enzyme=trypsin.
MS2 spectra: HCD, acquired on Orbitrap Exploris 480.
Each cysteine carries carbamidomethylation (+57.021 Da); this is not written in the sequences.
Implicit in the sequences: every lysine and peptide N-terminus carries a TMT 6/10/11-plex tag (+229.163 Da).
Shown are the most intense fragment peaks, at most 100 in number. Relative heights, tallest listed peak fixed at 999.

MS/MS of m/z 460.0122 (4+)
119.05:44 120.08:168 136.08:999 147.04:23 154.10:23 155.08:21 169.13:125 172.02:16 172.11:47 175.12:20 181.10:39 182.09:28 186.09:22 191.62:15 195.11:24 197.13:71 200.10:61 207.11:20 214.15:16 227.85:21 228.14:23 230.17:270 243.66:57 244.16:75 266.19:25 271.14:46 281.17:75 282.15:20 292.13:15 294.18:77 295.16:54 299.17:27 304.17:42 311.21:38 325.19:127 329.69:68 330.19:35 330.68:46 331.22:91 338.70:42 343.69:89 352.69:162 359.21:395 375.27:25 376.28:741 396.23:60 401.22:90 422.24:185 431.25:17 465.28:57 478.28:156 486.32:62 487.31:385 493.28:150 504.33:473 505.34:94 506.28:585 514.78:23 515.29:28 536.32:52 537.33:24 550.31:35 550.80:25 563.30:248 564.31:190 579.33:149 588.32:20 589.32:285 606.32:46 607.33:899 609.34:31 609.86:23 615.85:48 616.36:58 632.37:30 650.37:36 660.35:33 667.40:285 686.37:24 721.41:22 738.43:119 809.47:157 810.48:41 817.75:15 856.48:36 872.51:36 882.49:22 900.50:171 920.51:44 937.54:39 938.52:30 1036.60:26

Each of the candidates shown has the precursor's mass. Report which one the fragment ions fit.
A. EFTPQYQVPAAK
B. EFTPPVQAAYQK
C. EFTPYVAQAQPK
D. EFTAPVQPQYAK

Answer: B
b and y ions that find a matching peak: 5 for A, 12 for B, 5 for C and 6 for D.

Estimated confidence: firm, 99%
Assigned peaks:
136.08	Imm-Y
607.33	b3
376.28	y1
506.28	b2
504.33	y2
359.21	b1
487.31	y2-17
589.32	b3-18
667.40	y3
230.17	cleaved tag
564.31	internal PPVQAA
422.24	internal PPVQ
900.50	b6
120.08	Imm-F
809.47	y5
478.28	a2
493.28	internal PPVQA
579.33	a3
325.19	internal PVQ
169.13	internal PV-28
738.43	y4
331.22	a1
294.18	internal PPV
244.16	y2-17(2+)
197.13	internal PV
486.32	y2-18
200.10	internal QA
396.23	internal PVQA
616.36	y9(2+) M+1
615.85	y9(2+)
172.11	internal QA-28
271.14	internal QAA
920.51	y6-17
937.54	y6
650.37	y3-17
872.51	a6
299.17	internal VQA
1036.60	y7
686.37	b4-18
195.11	internal PP
228.14	internal VQ
721.41	y4-17
882.49	b6-18
292.13	internal YQ